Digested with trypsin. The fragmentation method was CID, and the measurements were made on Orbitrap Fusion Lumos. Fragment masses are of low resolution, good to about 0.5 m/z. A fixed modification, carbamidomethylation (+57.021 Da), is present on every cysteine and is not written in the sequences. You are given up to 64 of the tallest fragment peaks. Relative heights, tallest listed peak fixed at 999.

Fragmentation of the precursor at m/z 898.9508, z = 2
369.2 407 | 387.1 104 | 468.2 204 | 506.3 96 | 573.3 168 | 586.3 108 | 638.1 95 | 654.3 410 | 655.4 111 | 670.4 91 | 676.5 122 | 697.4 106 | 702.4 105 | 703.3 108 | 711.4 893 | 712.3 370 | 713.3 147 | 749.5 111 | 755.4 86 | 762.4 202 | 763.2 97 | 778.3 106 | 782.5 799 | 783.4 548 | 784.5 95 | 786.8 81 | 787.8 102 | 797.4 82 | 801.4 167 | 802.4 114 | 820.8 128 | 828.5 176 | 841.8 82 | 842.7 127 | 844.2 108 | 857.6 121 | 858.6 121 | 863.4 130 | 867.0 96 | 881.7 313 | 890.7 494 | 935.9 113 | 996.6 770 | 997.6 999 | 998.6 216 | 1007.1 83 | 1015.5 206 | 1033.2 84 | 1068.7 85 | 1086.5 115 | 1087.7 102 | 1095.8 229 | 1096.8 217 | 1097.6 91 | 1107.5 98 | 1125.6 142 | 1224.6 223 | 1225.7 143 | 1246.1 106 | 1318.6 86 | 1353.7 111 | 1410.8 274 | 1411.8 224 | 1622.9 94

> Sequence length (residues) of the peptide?
17 residues long.

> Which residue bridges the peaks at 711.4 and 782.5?
With a residue mass of 71.0, alanine (A) matches the gap of 71.1.

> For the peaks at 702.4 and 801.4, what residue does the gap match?
A residue mass of 99.1, that of valine (V), matches the observed gap of 99.0.

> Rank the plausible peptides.
ASDIGEEVTLAGWVGHR
Confidence: secure, 99%
Other candidates: nothing close

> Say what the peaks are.
ion	m/z
y3	369.2
y4	468.2
y5	654.3
y6	711.4
y7	782.5
y9	996.6
y11	1224.6
y12	1353.7
y13	1410.8
y14(2+)	762.4
y16(2+)	863.4
b4	387.1
b6	573.3
b7	702.4
b8	801.4
b10	1015.5
b11	1086.5
b16	1622.9
b12-18	1125.6
y5 iso1	655.4
y6 iso1	712.3
y11 iso1	1225.7
y13 iso1	1411.8

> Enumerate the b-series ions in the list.
b4, b6, b7, b8, b10, b11 and b16.

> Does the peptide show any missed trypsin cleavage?
Zero.

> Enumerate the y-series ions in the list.
y3, y4, y5, y6, y7, y9, y11, y12, y13, y14 and y16.

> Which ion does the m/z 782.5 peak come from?
The signal at m/z 782.5 corresponds to y7, namely the last 7 residues (AGWVGHR), charge 1+.